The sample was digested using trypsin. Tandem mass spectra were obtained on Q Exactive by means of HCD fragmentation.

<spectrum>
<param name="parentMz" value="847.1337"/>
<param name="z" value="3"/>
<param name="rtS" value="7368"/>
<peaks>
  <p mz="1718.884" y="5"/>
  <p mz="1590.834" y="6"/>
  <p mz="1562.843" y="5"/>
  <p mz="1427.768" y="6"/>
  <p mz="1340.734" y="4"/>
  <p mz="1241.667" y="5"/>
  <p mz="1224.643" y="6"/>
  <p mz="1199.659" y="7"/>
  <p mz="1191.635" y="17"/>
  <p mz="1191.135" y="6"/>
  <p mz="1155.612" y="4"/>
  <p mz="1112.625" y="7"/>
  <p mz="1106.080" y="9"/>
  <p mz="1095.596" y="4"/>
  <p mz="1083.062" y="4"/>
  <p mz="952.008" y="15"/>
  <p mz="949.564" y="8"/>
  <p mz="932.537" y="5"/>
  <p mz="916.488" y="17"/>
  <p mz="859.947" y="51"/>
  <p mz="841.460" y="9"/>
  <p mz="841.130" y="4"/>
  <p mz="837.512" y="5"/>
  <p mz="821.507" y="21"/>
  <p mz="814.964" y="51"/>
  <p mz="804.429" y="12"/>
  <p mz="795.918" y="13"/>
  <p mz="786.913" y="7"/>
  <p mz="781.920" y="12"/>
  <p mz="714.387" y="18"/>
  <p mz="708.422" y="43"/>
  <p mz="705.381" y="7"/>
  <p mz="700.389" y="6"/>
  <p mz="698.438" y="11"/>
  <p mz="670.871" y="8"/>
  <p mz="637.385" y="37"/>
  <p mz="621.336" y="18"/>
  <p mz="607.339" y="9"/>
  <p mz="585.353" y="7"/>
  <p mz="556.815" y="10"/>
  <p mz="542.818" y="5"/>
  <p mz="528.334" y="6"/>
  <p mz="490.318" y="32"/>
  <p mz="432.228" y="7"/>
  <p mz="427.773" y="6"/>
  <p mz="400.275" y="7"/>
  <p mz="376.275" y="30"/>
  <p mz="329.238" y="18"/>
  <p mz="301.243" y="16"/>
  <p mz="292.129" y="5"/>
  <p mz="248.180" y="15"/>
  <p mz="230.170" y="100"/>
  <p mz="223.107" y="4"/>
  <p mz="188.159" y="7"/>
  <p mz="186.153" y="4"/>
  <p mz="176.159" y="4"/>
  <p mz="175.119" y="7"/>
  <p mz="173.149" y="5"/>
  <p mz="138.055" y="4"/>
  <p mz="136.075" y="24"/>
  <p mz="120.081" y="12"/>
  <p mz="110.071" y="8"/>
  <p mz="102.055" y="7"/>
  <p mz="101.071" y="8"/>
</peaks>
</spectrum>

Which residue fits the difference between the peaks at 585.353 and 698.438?
Between the peaks lies a gap of 113.085, matching leucine or isoleucine (L/I), for which the residue mass is 113.084.

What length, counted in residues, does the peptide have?
18 residues in total.

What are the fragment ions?
230.170	tag ion
859.947	b13^2+
708.422	y4
637.385	y3
490.318	y2
376.275	y1
136.075	Y immonium
821.507	y5
714.387	b11^2+
329.238	b1
621.336	b9^2+
916.488	b14^2+
301.243	a1
952.008	b15^2+
795.918	b12^2+
120.081	F immonium
698.438	b5
556.815	b8^2+
841.460	precursor-17^3+
1106.080	y17^2+
101.071	Q immonium
670.871	b10^2+
949.564	y6
400.275	b2
786.913	b12-18^2+
705.381	b11-18^2+
1112.625	b8
585.353	b4
1199.659	y8
102.055	E immonium
1427.768	b11
528.334	b3
1590.834	b12
1224.643	b9-17
427.773	b6^2+
292.129	internal-YQ
1562.843	a12
1241.667	b9
837.512	b6-17
1718.884	b13
932.537	y6-17
1095.596	b8-17
841.130	precursor-18^3+
1340.734	b10

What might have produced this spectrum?
(tmt)-VAQGIREEEVSYQLAFNK(tmt)
Estimated confidence: 99%

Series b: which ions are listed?
b1, b2, b3, b4, b5, b6, b8, b9, b10, b11, b12, b13, b14 and b15.